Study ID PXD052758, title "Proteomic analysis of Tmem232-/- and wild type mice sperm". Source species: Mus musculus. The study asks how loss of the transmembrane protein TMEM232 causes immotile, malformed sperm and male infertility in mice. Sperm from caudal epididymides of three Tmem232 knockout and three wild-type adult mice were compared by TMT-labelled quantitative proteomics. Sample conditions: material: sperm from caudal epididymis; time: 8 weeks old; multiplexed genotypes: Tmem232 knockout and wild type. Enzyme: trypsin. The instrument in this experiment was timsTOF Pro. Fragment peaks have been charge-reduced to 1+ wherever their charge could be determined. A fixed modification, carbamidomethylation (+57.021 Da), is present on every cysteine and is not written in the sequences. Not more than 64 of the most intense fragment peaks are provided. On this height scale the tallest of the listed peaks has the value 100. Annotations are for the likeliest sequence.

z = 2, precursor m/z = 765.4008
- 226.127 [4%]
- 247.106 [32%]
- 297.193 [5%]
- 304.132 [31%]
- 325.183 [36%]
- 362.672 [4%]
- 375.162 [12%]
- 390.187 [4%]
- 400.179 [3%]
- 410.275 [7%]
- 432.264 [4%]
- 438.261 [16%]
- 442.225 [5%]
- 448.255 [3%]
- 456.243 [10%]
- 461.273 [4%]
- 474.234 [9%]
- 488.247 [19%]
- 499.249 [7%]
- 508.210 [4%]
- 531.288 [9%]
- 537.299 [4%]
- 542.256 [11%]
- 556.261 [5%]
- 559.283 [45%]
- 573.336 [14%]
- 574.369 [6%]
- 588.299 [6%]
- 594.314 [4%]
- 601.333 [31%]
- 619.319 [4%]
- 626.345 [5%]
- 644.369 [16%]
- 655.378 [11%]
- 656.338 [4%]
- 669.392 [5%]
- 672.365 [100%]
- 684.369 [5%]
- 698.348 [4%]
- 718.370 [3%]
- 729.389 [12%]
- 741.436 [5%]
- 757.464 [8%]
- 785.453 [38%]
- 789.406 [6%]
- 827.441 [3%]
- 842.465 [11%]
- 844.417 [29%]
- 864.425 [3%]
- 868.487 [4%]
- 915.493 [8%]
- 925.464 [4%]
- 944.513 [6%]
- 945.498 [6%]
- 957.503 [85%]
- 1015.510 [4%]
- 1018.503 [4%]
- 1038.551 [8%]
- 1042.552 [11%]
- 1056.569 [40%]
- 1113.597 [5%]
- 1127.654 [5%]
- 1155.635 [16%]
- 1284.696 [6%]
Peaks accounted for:
247.106 y2 +PM
304.132 y3 +G
375.162 y4 +A
474.234 y5 +V
325.183 b3 +IPN
438.261 b4 +I
601.333 b5 +Y
672.365 b6 +A
785.453 b7 +I
842.465 b8 +G
957.503 b9 +D
1056.569 b10 +V
1155.635 b11 +V
1038.551 b10-H2O
297.193 a3
410.275 a4
573.336 a5
644.369 a6
461.273 int. IYAI
488.247 int. PNIY
559.283 int. PNIYA
Rank 1: IPNIYAIGDVVAGPM
Probability: 98%
Other possibilities: n/a
Modified residues: none
Theoretical neutral mass: 1528.7960 Da
Precursor mass error: -5.8 ppm
Source protein: Dihydrolipoyl dehydrogenase, mitochondrial (Dld, O08749)
Species: Mus musculus
Measured neutral mass: 1528.787 Da
Peptide ends: one end was not made by the enzyme